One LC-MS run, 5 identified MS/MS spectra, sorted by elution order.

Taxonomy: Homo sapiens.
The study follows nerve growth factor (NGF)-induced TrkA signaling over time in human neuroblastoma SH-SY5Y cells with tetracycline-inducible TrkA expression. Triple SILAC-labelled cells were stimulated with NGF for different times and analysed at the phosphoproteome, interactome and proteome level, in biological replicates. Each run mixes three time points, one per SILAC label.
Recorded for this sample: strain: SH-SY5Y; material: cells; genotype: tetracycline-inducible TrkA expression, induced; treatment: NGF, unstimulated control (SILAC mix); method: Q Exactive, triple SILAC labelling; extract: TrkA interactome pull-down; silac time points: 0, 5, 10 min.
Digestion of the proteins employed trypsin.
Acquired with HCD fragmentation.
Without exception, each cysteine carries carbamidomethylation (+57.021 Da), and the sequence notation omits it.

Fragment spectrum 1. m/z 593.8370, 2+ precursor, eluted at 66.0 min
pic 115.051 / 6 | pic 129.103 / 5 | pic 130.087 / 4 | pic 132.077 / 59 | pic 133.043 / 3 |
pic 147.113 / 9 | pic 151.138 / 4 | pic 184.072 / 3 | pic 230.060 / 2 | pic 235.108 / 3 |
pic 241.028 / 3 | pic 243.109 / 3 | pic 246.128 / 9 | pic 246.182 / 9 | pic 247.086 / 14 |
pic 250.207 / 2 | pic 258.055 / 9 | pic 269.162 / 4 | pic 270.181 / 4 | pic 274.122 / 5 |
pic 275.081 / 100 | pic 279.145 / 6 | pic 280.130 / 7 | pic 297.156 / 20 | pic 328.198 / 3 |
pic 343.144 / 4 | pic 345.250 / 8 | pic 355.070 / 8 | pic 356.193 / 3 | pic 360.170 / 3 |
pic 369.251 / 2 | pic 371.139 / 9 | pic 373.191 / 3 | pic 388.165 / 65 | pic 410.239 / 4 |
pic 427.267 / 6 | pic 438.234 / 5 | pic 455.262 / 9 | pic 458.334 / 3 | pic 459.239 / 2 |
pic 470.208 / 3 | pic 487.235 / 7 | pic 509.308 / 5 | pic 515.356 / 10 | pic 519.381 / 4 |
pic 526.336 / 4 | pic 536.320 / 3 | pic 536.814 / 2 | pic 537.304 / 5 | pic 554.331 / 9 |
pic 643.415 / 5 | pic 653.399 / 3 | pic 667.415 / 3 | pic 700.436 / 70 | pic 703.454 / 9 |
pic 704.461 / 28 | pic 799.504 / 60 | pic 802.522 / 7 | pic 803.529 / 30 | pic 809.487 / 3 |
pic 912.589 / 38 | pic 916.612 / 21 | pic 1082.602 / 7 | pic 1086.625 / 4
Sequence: NCLVGQGLVVK (99%)
Modifications: only the fixed ones | Elemental formula: C51H91N15O15S | Precursor mass error: +4.6 ppm | Intensity explained: 61% | Source protein: High affinity nerve growth factor receptor (NTRK1, P04629) | Residues: 655-665 | Measured neutral mass: 1185.659 Da
Identified fragments:
m/z 147.113: y1
m/z 246.182: y2
m/z 345.250: y3
m/z 458.334: y4
m/z 515.356: y5
m/z 643.415: y6
m/z 700.436: y7
m/z 799.504: y8
m/z 912.589: y9
m/z 536.814: y10²⁺
m/z 275.081: b2
m/z 388.165: b3
m/z 487.235: b4
m/z 129.103: y1-H2O
m/z 130.087: y1-NH3
m/z 258.055: b2-NH3
m/z 371.139: b3-NH3
m/z 470.208: b4-NH3
m/z 247.086: a2
m/z 360.170: a3
m/z 459.239: a4
m/z 243.109: internal GQG
m/z 246.128: internal CL-CO
m/z 270.181: internal LVG
m/z 274.122: internal CL
m/z 356.193: internal GQGL
m/z 369.251: internal GLVV
m/z 373.191: internal CLV
m/z 133.043: imm(C(cam))

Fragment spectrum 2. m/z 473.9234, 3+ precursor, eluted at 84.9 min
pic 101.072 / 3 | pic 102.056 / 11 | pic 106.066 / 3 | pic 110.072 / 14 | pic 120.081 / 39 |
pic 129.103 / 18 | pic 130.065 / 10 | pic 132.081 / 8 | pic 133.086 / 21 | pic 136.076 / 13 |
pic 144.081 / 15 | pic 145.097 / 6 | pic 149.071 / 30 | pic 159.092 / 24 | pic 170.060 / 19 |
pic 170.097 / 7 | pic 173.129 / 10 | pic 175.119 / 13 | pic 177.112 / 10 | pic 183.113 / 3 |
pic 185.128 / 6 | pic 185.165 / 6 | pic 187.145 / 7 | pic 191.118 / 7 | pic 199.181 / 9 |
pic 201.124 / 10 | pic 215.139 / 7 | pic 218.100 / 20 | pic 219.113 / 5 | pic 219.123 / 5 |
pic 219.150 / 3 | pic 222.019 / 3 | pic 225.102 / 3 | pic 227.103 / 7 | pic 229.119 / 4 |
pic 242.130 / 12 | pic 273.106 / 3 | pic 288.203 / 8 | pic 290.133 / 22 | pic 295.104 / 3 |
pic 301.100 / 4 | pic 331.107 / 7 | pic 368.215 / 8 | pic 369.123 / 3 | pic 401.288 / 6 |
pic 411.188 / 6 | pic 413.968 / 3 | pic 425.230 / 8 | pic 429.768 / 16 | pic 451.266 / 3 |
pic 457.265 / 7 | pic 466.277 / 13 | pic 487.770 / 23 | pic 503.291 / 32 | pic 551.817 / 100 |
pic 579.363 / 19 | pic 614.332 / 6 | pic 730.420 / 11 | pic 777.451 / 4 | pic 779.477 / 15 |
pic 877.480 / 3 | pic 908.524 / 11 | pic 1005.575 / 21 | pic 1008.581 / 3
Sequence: WMPPESILYRK (99%)
Modifications: none | Elemental formula: C67H102N16O16S | Precursor mass error: +7.3 ppm | Intensity explained: 41% | Source protein: High affinity nerve growth factor receptor (NTRK1, P04629) | Residues: 693-703 | Measured neutral mass: 1418.748 Da
Identified fragments:
m/z 466.277: y3
m/z 579.363: y4
m/z 779.477: y6
m/z 908.524: y7
m/z 1005.575: y8
m/z 503.291: y8²⁺
m/z 551.817: y9²⁺
m/z 368.215: y9³⁺
m/z 129.103: y1-H2O
m/z 290.133: a2
m/z 411.188: internal PPES
m/z 102.056: imm(E)
m/z 136.076: imm(Y)
m/z 159.092: imm(W)

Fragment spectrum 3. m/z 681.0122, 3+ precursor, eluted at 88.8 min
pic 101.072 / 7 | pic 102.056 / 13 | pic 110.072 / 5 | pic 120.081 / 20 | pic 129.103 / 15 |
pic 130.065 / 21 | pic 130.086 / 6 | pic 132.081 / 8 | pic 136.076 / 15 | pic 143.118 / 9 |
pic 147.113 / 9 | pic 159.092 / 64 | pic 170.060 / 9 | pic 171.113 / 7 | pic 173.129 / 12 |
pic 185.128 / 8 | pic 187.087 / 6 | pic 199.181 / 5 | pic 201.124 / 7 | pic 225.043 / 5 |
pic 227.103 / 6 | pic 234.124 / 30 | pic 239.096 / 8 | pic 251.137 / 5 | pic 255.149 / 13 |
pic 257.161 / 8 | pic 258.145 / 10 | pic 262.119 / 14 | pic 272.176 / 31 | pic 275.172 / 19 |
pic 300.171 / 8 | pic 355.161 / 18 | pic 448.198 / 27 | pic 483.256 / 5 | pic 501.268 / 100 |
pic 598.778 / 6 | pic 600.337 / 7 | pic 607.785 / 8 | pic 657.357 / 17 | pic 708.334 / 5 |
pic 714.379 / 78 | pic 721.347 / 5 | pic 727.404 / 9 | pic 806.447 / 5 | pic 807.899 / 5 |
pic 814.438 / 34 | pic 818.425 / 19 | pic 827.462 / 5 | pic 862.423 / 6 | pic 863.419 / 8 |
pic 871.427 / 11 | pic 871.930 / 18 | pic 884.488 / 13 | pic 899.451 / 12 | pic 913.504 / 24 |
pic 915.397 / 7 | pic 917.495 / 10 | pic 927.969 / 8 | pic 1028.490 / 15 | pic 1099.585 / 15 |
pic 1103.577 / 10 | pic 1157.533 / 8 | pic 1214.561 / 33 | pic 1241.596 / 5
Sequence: WLQRWEEEGLGGVPEQK (99%)
Modifications: none | Elemental formula: C92H137N25O28 | Precursor mass error: +4.1 ppm | Intensity explained: 62% | Source protein: High affinity nerve growth factor receptor (NTRK1, P04629) | Residues: 158-174 | Measured neutral mass: 2040.015 Da
Identified fragments:
m/z 147.113: y1
m/z 275.172: y2
m/z 501.268: y4
m/z 251.137: y4²⁺
m/z 600.337: y5
m/z 657.357: y6
m/z 714.379: y7
m/z 827.462: y8
m/z 884.488: y9
m/z 871.427: y15²⁺
m/z 927.969: y16²⁺
m/z 300.171: b2
m/z 899.451: b6
m/z 1028.490: b7
m/z 1157.533: b8
m/z 1214.561: b9
m/z 607.785: b9²⁺
m/z 721.347: b12²⁺
m/z 129.103: y1-H2O
m/z 130.086: y1-NH3
m/z 257.161: y2-H2O
m/z 258.145: y2-NH3
m/z 483.256: y4-H2O
m/z 862.423: y15-H2O²⁺
m/z 598.778: b9-H2O²⁺
m/z 272.176: a2
m/z 143.118: internal GL-CO
m/z 171.113: internal GL
m/z 227.103: internal PE
m/z 355.161: internal PEQ
m/z 101.072: imm(Q)
m/z 102.056: imm(E)
m/z 159.092: imm(W)
m/z 871.930: y15²⁺ iso1

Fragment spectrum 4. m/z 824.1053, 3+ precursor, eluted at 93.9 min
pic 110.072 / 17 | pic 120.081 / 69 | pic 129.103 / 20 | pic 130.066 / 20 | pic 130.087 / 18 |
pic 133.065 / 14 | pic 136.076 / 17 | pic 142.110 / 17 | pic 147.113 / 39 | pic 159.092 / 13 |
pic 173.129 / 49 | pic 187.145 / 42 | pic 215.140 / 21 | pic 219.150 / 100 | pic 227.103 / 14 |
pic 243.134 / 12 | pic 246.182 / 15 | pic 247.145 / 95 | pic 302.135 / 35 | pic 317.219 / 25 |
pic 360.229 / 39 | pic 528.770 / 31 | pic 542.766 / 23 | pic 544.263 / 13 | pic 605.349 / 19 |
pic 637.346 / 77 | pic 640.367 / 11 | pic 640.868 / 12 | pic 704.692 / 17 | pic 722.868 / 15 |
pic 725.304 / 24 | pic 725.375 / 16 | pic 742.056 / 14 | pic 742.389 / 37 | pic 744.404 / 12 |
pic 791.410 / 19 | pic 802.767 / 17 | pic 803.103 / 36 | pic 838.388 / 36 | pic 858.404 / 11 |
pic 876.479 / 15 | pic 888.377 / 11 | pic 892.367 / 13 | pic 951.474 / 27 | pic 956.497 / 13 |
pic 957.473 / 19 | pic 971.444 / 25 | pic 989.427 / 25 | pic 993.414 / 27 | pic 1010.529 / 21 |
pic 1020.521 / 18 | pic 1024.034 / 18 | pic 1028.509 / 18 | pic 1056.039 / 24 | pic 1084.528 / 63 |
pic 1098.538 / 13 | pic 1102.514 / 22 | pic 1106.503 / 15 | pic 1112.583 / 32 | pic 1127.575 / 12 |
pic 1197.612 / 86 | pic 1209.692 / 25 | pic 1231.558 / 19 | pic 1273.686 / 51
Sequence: VFLAECHNLLPEQDKM[Oxidation]LVAVK (90%)
Modifications: oxidation on M16 | Elemental formula: C110H180N28O32S2 | Precursor mass error: +7.3 ppm | Intensity explained: 56% | Source protein: High affinity nerve growth factor receptor (NTRK1, P04629) | Residues: 524-544 | Measured neutral mass: 2469.294 Da
Identified fragments:
m/z 147.113: y1
m/z 246.182: y2
m/z 317.219: y3
m/z 1273.686: y11
m/z 637.346: y11²⁺
m/z 1020.521: y17²⁺
m/z 1056.039: y18²⁺
m/z 1112.583: y19²⁺
m/z 742.056: y19³⁺
m/z 247.145: b2
m/z 360.229: b3
m/z 971.444: b8
m/z 1084.528: b9
m/z 542.766: b9²⁺
m/z 1197.612: b10
m/z 129.103: y1-H2O
m/z 130.087: y1-NH3
m/z 1209.692: y11-CH4SO
m/z 605.349: y11-CH4SO²⁺
m/z 1024.034: y18-CH4SO²⁺
m/z 219.150: a2
m/z 802.767: precursor-CH4SO³⁺
m/z 227.103: internal PE
m/z 110.072: imm(H)
m/z 120.081: imm(F)
m/z 803.103: precursor-CH4SO³⁺ iso1

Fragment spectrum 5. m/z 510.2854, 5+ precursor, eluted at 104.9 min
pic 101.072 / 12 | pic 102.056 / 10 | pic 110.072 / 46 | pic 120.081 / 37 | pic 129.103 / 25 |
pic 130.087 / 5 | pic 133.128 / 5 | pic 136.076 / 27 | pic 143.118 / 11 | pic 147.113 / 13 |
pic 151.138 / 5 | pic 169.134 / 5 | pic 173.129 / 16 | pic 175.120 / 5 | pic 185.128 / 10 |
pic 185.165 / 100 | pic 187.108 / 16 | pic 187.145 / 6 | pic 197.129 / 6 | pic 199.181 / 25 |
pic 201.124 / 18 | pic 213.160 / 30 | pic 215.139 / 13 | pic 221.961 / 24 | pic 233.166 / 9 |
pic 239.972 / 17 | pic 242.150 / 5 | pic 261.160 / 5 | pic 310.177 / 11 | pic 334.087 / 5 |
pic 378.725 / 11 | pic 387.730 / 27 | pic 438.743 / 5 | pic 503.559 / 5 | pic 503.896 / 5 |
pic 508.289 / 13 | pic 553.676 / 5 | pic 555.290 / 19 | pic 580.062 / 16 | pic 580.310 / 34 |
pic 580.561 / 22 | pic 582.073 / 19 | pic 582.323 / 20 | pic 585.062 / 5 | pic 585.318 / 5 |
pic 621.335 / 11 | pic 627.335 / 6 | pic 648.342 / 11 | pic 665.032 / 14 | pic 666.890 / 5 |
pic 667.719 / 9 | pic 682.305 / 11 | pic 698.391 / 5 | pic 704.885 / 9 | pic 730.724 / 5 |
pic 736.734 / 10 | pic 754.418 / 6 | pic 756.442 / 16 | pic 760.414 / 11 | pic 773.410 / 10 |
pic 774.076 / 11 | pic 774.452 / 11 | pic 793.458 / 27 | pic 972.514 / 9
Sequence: VIQDVLEDKVLSVHTDPVHLYK (99%)
Modifications: none | Elemental formula: C116H187N29O35 | Precursor mass error: +6.3 ppm | Intensity explained: 41% | Source protein: Ras GTPase-activating-like protein IQGAP3 (IQGAP3, Q86VI3) | Residues: 1059-1080 | Measured neutral mass: 2546.391 Da
Identified fragments:
m/z 147.113: y1
m/z 310.177: y2
m/z 756.442: y6
m/z 378.725: y6²⁺
m/z 972.514: y8
m/z 555.290: y9²⁺
m/z 648.342: y11²⁺
m/z 704.885: y12²⁺
m/z 754.418: y13²⁺
m/z 627.335: y16³⁺
m/z 665.032: y17³⁺
m/z 213.160: b2
m/z 129.103: y1-H2O
m/z 130.087: y1-NH3
m/z 185.165: a2
m/z 101.072: imm(Q)
m/z 102.056: imm(E)
m/z 110.072: imm(H)
m/z 136.076: imm(Y)